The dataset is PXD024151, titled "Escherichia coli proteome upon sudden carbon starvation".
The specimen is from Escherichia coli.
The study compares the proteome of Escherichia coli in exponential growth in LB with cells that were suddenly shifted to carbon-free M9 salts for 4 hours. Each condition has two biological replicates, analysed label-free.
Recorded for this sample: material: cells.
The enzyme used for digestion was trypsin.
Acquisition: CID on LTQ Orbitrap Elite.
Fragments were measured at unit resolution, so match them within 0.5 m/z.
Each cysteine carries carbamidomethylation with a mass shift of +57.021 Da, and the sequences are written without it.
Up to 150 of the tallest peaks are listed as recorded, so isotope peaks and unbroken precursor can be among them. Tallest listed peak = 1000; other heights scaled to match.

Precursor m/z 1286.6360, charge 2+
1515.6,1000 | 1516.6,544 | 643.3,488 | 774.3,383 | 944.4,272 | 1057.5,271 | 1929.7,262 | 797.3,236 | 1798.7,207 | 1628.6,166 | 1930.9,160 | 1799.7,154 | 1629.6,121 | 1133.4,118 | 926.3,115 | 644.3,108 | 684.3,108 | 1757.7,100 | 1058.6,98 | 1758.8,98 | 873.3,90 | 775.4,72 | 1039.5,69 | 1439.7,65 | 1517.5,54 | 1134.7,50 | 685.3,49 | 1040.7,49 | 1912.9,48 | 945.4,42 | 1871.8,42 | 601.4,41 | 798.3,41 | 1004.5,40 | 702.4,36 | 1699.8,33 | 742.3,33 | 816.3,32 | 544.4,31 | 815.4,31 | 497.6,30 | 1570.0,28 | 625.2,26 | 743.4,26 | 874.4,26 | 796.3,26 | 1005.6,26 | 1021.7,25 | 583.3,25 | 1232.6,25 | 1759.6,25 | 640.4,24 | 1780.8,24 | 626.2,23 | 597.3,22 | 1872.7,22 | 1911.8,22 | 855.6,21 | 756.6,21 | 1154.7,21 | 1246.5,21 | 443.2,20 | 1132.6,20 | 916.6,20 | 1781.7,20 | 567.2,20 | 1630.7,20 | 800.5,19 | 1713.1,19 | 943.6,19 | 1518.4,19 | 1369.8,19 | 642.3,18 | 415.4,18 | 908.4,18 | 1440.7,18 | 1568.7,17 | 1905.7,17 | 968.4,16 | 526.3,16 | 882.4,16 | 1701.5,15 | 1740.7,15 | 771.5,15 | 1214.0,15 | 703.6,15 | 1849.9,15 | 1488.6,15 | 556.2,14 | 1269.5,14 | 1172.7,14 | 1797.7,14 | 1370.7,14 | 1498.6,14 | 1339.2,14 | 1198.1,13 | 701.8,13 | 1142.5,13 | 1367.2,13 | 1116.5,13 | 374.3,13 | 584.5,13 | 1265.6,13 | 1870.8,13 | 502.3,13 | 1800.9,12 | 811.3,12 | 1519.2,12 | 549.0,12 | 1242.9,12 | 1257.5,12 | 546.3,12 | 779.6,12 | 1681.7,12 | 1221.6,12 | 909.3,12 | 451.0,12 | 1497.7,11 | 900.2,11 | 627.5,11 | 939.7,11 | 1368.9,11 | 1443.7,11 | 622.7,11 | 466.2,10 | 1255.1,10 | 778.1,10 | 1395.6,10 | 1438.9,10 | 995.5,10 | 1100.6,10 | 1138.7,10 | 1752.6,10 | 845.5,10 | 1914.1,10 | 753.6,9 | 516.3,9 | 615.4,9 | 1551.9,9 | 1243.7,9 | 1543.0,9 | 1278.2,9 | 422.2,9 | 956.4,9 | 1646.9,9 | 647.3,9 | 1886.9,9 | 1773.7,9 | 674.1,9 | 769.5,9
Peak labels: 1515.6 (y14) | 1516.6 (y14 13C) | 643.3 (y6) | 774.3 (y7) | 944.4 (b9) | 1057.5 (b10) | 1929.7 (b18) | 797.3 (b8-18) | 1798.7 (b17) | 1628.6 (y15) | 1930.9 (b18 13C) | 1799.7 (b17 13C) | 1629.6 (y15 13C) | 1133.4 (y10) | 926.3 (b9-18) | 644.3 (y6 13C) | 684.3 (b7-18) | 1757.7 (y16) | 1058.6 (b10 13C) | 1758.8 (y16 13C) | 873.3 (y8) | 775.4 (y7 13C) | 1039.5 (b10-18) | 1439.7 (b14) | 685.3 (b7-18 13C) | 1040.7 (b10-18 13C) | 945.4 (b9 13C) | 1004.5 (y9) | 1699.8 (b16) | 815.4 (b8) | 625.2 (y6-18) | 874.4 (y8 13C) | 1005.6 (y9 13C) | 583.3 (b6-18) | 1232.6 (y11) | 1780.8 (b17-18) | 1911.8 (b18-18) | 443.2 (b4) | 1781.7 (b17-18 13C) | 1440.7 (b14 13C)
First choice: [+26.0157]-TTDVTGTIELPEGVEMVMPGDNIK (prob. 85%); another sequence or form (prob. 15%)
Modifications: an acetaldehyde adduct on the N-terminus
Calculated monoisotopic mass: 2571.2448 Da
Error: +4.9 ppm
Bonds covered: 10 of 23
Protein match: Elongation factor Tu (tufA, P0A6N3)
Protein positions: 335-358
Taxon: Escherichia coli
Observed mass: 2571.257 Da
Order taken from the database: T1-V4, T5-I8, P11-G13, P19-K24